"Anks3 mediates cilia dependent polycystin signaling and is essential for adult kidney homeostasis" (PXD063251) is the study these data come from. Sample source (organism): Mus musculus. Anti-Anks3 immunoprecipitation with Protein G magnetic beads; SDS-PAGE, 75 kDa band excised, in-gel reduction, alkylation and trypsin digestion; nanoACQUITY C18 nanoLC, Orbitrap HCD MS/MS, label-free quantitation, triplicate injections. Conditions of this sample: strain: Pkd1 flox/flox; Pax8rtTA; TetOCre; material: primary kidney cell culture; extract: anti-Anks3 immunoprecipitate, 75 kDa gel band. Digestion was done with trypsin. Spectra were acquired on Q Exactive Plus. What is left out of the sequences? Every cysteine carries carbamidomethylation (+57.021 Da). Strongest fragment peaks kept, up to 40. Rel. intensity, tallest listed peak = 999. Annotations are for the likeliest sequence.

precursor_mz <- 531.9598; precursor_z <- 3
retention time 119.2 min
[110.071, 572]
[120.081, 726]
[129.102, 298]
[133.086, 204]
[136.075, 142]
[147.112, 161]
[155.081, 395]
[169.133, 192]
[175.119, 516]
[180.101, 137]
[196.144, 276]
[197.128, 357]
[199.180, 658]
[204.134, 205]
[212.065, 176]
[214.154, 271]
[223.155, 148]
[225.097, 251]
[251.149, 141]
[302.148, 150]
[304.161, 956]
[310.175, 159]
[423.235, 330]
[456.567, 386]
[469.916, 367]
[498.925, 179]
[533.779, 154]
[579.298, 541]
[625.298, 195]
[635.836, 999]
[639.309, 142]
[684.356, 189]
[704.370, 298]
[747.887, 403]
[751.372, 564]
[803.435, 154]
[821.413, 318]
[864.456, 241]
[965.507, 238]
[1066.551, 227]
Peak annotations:
175.119 → y1
304.161 → y2
751.372 → y6
864.456 → y7
965.507 → y8
1066.551 → y9
533.779 → y9^2+
684.356 → y12^2+
456.567 → y12^3+
199.180 → a2
155.081 → internal PG
302.148 → internal PGF
120.081 → immonium F
Suggested sequence: LLPGFTTLGFKDER (prob. 0.99)
Elemental formula: C74H116N18O21 | Monoisotopic mass: 1592.8562 Da | Explained intensity: 41% | Bond coverage: 7 of 13 | From protein: Bromodomain-containing protein 9 (Brd9, Q3UQU0) | Taxon: Mus musculus | Neutral mass: 1592.858 Da